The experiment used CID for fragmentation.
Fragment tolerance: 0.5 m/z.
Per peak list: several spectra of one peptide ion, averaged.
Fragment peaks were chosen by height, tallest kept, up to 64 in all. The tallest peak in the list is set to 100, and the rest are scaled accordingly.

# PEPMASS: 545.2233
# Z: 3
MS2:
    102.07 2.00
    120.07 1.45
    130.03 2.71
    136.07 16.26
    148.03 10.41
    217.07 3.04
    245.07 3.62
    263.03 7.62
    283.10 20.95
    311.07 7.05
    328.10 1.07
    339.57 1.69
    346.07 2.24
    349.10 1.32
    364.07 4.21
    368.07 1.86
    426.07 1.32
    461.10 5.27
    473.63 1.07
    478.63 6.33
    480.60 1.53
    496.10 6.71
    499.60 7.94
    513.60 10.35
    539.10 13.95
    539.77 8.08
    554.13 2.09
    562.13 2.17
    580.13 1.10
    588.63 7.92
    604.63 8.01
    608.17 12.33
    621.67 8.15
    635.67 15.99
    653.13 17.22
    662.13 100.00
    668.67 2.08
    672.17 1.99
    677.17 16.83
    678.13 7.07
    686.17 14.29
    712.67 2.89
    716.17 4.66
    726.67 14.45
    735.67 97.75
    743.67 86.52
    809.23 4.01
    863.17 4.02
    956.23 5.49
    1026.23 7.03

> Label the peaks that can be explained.
ion	m/z
y1	148.03
y2	263.03
y3	364.07
y5	608.17
y8	956.23
y8^2	478.63
y10^2	604.63
y11^2	662.13
y12^2	735.67
b2	311.07
b3	426.07
b8	1026.23
b8^2	513.60
b9^2	562.13
b10^2	635.67
b11^2	686.17
b12^2	743.67
y1-H2O	130.03
y2-H2O	245.07
y3-H2O	346.07
y11-H2O^2	653.13
y12-H2O^2	726.67
b11-H2O^2	677.17
a2	283.10
immonium F	120.07
immonium Y	136.07

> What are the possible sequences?
YFDDHPNHPFTDE
Certainty: 99%
Next best: none close

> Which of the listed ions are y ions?
y1, y2, y3, y5, y8, y10, y11 and y12.

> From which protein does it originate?
3-alpha-hydroxysteroid dehydrogenase (Akr1c9, P23457), residues 310 to 322.

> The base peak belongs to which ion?
Peak at m/z 662.13, assigned y11^2: the last 11 residues (DDHPNHPFTDE), charge 2+.